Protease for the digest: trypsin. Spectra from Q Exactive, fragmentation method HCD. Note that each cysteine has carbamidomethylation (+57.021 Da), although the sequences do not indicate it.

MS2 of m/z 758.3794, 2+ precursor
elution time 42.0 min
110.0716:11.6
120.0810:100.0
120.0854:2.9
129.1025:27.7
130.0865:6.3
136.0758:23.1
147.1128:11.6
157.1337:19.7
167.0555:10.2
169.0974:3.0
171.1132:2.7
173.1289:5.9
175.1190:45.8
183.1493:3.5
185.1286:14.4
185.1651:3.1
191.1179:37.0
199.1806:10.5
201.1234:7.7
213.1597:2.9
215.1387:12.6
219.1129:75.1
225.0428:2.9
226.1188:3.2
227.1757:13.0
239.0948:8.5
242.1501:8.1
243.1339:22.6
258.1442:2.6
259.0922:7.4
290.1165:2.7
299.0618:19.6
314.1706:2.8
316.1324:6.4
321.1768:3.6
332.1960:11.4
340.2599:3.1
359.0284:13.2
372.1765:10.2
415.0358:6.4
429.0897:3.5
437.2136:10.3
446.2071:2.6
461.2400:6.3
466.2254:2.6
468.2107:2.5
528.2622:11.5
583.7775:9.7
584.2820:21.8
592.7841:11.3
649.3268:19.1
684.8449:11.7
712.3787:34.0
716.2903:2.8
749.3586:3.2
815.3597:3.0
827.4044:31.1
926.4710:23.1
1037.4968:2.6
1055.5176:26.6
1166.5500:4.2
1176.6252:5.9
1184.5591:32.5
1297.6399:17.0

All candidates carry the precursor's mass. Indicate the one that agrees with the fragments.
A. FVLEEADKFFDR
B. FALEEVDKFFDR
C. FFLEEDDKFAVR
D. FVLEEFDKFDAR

FALEEVDKFFDR, option B. The number of matched b and y ions is 6 for A, 16 for B, 2 for C and 2 for D.

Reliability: 99%
Matched peaks: y1 175.1190; y3 437.2136; y4 584.2820; y5 712.3787; y6 827.4044; y7 926.4710; y8 1055.5176; y8^2 528.2622; y9 1184.5591; y9^2 592.7841; y10 1297.6399; y10^2 649.3268; y11^2 684.8449; b2 219.1129; b3 332.1960; b4 461.2400; y8-H2O 1037.4968; y9-H2O 1166.5500; y9-H2O^2 583.7775; a2 191.1179; internal AL-CO 157.1337; internal AL 185.1286; internal LE-CO 215.1387; internal LE 243.1339; internal EE 259.0922; internal ALE 314.1706; internal LEE 372.1765; F immonium 120.0810